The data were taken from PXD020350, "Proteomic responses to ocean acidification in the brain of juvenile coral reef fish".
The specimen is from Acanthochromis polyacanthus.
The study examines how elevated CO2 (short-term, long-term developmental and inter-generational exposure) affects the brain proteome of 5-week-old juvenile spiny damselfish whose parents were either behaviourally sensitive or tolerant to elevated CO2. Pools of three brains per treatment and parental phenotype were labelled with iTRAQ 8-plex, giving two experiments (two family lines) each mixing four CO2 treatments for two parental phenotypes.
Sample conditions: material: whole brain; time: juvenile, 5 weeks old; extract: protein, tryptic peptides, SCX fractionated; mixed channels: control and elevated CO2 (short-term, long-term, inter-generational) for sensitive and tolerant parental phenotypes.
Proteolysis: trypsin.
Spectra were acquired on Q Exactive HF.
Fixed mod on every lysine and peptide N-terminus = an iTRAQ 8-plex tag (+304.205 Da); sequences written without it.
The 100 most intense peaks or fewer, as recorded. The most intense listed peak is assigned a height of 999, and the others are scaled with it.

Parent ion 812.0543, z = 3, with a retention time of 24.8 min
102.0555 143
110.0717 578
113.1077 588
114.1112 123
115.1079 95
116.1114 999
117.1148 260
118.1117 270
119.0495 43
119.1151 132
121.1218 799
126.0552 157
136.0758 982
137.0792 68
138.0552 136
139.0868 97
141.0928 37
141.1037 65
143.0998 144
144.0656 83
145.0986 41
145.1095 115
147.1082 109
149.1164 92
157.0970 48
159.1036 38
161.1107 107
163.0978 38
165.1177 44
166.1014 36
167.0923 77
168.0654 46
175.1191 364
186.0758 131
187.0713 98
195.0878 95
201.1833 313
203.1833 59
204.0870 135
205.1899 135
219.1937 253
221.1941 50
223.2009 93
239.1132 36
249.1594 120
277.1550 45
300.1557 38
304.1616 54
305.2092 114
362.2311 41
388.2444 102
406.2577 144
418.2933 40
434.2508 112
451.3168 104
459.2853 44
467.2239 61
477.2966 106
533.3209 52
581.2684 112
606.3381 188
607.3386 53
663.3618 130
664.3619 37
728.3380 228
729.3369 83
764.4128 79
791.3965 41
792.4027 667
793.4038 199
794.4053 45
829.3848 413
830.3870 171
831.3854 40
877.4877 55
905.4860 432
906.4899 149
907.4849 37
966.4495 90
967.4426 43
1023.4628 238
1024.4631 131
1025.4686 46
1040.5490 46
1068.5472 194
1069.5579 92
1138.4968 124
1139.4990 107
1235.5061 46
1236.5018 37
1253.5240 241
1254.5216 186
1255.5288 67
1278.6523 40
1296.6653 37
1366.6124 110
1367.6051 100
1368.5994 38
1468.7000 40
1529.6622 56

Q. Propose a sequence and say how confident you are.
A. TAEGELYIDDGHTFNYER, probability 0.99

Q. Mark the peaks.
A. 175.1191 = y1, 304.1616 = y2, 467.2239 = y3, 581.2684 = y4, 728.3380 = y5, 829.3848 = y6, 966.4495 = y7, 1023.4628 = y8, 1138.4968 = y9, 1253.5240 = y10, 1366.6124 = y11, 1529.6622 = y12, 406.2577 = b1, 477.2966 = b2, 606.3381 = b3, 663.3618 = b4, 792.4027 = b5, 905.4860 = b6, 1068.5472 = b7, 1296.6653 = b9, 1468.7000 = b11, 1235.5061 = y10-H2O, 459.2853 = b2-H2O, 1278.6523 = b9-H2O, 764.4128 = a5, 877.4877 = a6, 1040.5490 = a7, 167.0923 = int GH-CO, 187.0713 = int EG, 195.0878 = int GH, 239.1132 = int HT, 249.1594 = int LY-CO, 277.1550 = int LY, 300.1557 = int GEL, 102.0555 = imm. E, 110.0717 = imm. H, 136.0758 = imm. Y, 113.1077 = tag reporter, 114.1112 = tag reporter, 115.1079 = tag reporter, 116.1114 = tag reporter, 117.1148 = tag reporter, 118.1117 = tag reporter, 119.1151 = tag reporter, 121.1218 = tag reporter, 137.0792 = imm. Y iso1, 607.3386 = b3 iso1, 664.3619 = b4 iso1, 729.3369 = y5 iso1, 793.4038 = b5 iso1, 794.4053 = b5 iso2, 830.3870 = y6 iso1, 831.3854 = y6 iso2, 906.4899 = b6 iso1, 1024.4631 = y8 iso1, 1025.4686 = y8 iso2, 1069.5579 = b7 iso1, 1139.4990 = y9 iso1, 1236.5018 = y10-H2O iso1, 1254.5216 = y10 iso1, 1255.5288 = y10 iso2, 1367.6051 = y11 iso1, 1368.5994 = y11 iso2

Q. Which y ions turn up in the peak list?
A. y1, y2, y3, y4, y5, y6, y7, y8, y9, y10, y11 and y12.

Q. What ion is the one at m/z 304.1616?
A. The peak at m/z 304.1616 belongs to y2, i.e. the last 2 residues (ER), charge 1+.